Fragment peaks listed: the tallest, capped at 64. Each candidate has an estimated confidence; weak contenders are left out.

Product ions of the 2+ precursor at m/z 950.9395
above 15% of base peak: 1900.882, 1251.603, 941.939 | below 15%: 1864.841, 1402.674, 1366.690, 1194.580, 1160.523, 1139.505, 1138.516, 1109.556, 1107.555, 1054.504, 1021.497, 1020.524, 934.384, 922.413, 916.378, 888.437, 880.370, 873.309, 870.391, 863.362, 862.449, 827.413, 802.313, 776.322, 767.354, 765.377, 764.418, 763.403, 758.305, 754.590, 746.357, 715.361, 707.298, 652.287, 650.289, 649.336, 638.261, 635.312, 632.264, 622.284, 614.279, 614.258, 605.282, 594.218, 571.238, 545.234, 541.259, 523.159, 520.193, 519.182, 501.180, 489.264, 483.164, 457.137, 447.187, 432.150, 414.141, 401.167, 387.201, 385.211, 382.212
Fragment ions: {"649.34": "y5", "862.45": "y7", "1020.52": "y9", "1107.56": "y10", "1194.58": "y11", "1251.60": "y12", "827.41": "y16 2+", "650.29": "b6", "707.30": "b7", "1138.52": "b12", "746.36": "y6-NH3", "432.15": "b4-H2O", "519.18": "b5-H2O", "632.26": "b6-H2O", "776.32": "b8-H2O", "863.36": "b9-H2O", "934.38": "b10-H2O", "622.28": "a6", "941.94": "precursor-H2O 2+", "1900.88": "precursor"}
Call: SC[Carbamidomethyl]TTSIGSSASVNNNVFR
Confidence: 0.90
PTMs: carbamidomethylation on C2; Protein match: Surface antigen BspA-like (Fjoh_3983, A5FCS8); Measured neutral mass: 1899.864 Da

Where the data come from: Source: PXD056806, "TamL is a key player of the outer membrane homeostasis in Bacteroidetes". In terms of species, the sample is from Flavobacterium johnsoniae. Conditions of this sample: medium: CYE medium. Protease: trypsin. Tandem mass spectra were obtained on timsTOF Pro.